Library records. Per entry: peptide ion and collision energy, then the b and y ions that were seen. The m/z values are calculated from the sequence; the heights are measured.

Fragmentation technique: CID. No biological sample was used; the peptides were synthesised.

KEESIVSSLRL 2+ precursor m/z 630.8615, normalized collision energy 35
258.145=8 "b2"
288.203=4 "y2"
294.155=2 "b5++"
387.187=7 "b3"
401.287=5 "y3"
437.771=2 "y8++"
474.219=4 "b4"
488.319=17 "y4"
565.314=39 "b10++"
566.814=2 "y10++"
575.351=74 "y5"
587.304=22 "b5"
674.420=100 "y6"
686.372=16 "b6"
773.404=4 "b7"
787.504=24 "y7"
860.436=2 "b8"
874.536=48 "y8"
973.520=3 "b9"
1003.578=64 "y9"
1132.621=64 "y10"

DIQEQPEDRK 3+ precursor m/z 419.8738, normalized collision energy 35
229.118=9 "b2"
322.672=2 "y5++"
357.177=2 "b3"
386.701=2 "y6++"
451.222=13 "y7++"
515.252=100 "y8++"
614.278=3 "b5"

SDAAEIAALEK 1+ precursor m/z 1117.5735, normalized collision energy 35
389.239=5 "y3"
460.277=24 "y4"
474.183=10 "b5"
531.314=38 "y5"
587.267=15 "b6"
644.398=24 "y6"
658.304=36 "b7"
729.341=82 "b8"
773.440=10 "y7"
842.425=43 "b9"
844.477=9 "y8"
915.515=100 "y9"
971.468=34 "b10"

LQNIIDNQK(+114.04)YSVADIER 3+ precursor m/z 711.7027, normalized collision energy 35
242.150=10 "b2"
302.158=1 "y5++"
304.162=3 "y2"
356.193=11 "b3"
395.209=1 "y7++"
417.246=8 "y3"
469.277=16 "b4"
476.740=3 "y8++"
532.273=11 "y4"
582.361=21 "b5"
591.317=8 "b9++"
597.809=12 "y9++"
603.310=35 "y5"
661.839=7 "y10++"
672.849=6 "b10++"
697.388=19 "b6"
702.378=37 "y6"
716.365=2 "b11++"
718.860=3 "y11++"
765.899=6 "b12++"
776.374=39 "y12++"
789.410=30 "y7"
801.418=7 "b13++"
811.431=4 "b7"
832.916=80 "y13++"
858.931=10 "b14++"
889.458=18 "y14++"
915.473=3 "b15++"
939.489=6 "b8"
946.479=100 "y15++"
952.473=24 "y8"
979.995=2 "b16++"
1010.508=3 "y16++"
1194.611=2 "y9"
1551.740=1 "y12"

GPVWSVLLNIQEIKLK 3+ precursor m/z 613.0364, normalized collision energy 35
254.150=4 "b3"
440.229=5 "b4"
493.306=3 "y8++"
501.376=2 "y4"
527.261=2 "b5"
549.848=5 "y9++"
606.390=4 "y10++"
630.419=2 "y5"
655.924=12 "y11++"
699.440=48 "y12++"
739.414=2 "b7"
758.477=3 "y6"
792.480=100 "y13++"
842.014=31 "y14++"
966.541=1 "b9"
985.604=1 "y8"

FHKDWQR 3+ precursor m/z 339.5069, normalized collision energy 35
143.071=4 "b2++"
175.119=42 "y1"
207.118=7 "b3++"
245.132=9 "y3++"
264.632=100 "b4++"
285.135=70 "b2"
302.646=16 "y4++"
303.178=84 "y2"
357.672=18 "b5++"
366.693=41 "y5++"
413.230=4 "b3"
421.701=18 "b6++"
435.222=24 "y6++"
489.257=77 "y3"
528.257=6 "b4"
604.284=60 "y4"

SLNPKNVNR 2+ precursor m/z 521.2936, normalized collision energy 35
175.119=3 "y1"
201.123=13 "b2"
289.162=3 "y2"
315.166=4 "b3"
315.688=10 "y5++"
364.214=33 "y6++"
377.216=4 "b7++"
388.230=5 "y3"
421.236=78 "y7++"
477.778=5 "y8++"
502.273=25 "y4"
630.368=7 "y5"
727.421=100 "y6"
753.425=1 "b7"
841.464=16 "y7"
867.468=3 "b8"

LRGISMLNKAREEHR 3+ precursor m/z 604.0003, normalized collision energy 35
175.119=4 "y1"
270.192=3 "b2"
312.178=25 "y2"
441.220=3 "y3"
463.252=1 "y7++"
520.273=1 "y8++"
527.330=1 "b5"
542.818=2 "b10++"
570.263=3 "y4"
576.815=2 "y9++"
620.869=3 "b11++"
642.336=2 "y10++"
658.370=3 "b6"
685.852=18 "y11++"
726.364=1 "y5"
742.394=13 "y12++"
749.912=100 "b13++"
771.455=34 "b7"
797.401=3 "y6"
818.441=53 "b14++"
885.497=3 "b8"

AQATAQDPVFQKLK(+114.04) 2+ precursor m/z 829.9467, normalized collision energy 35
261.156=10 "y1"
271.140=3 "b3"
372.188=4 "b4"
374.240=11 "y2"
443.225=7 "b5"
487.295=8 "y7++"
502.335=20 "y3"
571.283=6 "b6"
630.393=10 "y4"
644.356=3 "y10++"
686.310=32 "b7"
694.880=12 "y11++"
699.872=2 "b13++"
730.399=27 "y12++"
777.462=29 "y5"
783.363=1 "b8"
794.428=3 "y13++"
876.530=2 "y6"
882.432=11 "b9"
973.583=100 "y7"
1029.500=8 "b10"
1088.610=31 "y8"
1157.559=9 "b11"
1216.668=12 "y9"
1285.654=6 "b12"
1287.706=12 "y10"
1388.753=6 "y11"
1398.738=21 "b13"
1459.790=4 "y12"

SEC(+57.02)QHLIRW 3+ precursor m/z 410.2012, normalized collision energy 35
217.082=9 "b2"
321.619=1 "b5++"
361.198=2 "y2"
362.716=3 "y5++"
426.746=2 "y6++"
474.282=4 "y3"
506.761=100 "y7++"
571.282=5 "y8++"
587.366=2 "y4"
724.425=2 "y5"

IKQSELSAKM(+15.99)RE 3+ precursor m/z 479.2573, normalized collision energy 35
242.186=12 "b2"
290.150=2 "y4++"
325.668=2 "y5++"
369.184=4 "y6++"
370.245=7 "b3"
393.721=7 "b7++"
425.726=18 "y7++"
429.240=1 "b8++"
451.197=6 "y3"
457.277=1 "b4"
490.247=2 "y8++"
533.763=22 "y9++"
566.805=14 "b10++"
579.292=5 "y4"
586.320=6 "b5"
597.793=100 "y10++"
644.856=1 "b11++"
650.329=3 "y5"
661.840=32 "y11++"
737.361=4 "y6"
786.436=1 "b7"

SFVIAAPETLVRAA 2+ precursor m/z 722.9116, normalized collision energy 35
235.108=8 "b2"
317.193=27 "y3"
334.176=21 "b3"
416.262=11 "y4"
428.748=6 "y8++"
447.260=13 "b4"
464.267=1 "y9++"
499.785=19 "y10++"
518.297=28 "b5"
529.346=6 "y5"
556.327=11 "y11++"
589.334=74 "b6"
605.861=14 "y12++"
630.393=13 "y6"
642.869=8 "b12++"
678.388=7 "b13++"
679.396=100 "y13++"
686.387=6 "b7"
759.436=2 "y7"
815.430=4 "b8"
856.489=94 "y8"
916.477=3 "b9"
927.526=38 "y9"
998.563=25 "y10"
1029.562=3 "b10"
1111.647=12 "y11"
1128.630=9 "b11"
1210.715=2 "y12"

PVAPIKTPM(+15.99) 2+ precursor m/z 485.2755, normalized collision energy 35
166.053=4 "y1"
197.128=46 "b2"
263.106=14 "y2"
268.166=58 "b3"
351.696=13 "y6++"
364.154=4 "y3"
365.218=2 "b4"
387.215=25 "y7++"
402.753=3 "b8++"
436.749=1 "y8++"
478.302=3 "b5"
492.249=3 "y4"
605.333=4 "y5"
606.397=4 "b6"
702.385=100 "y6"
707.445=8 "b7"
773.423=79 "y7"
804.498=2 "b8"
872.491=3 "y8"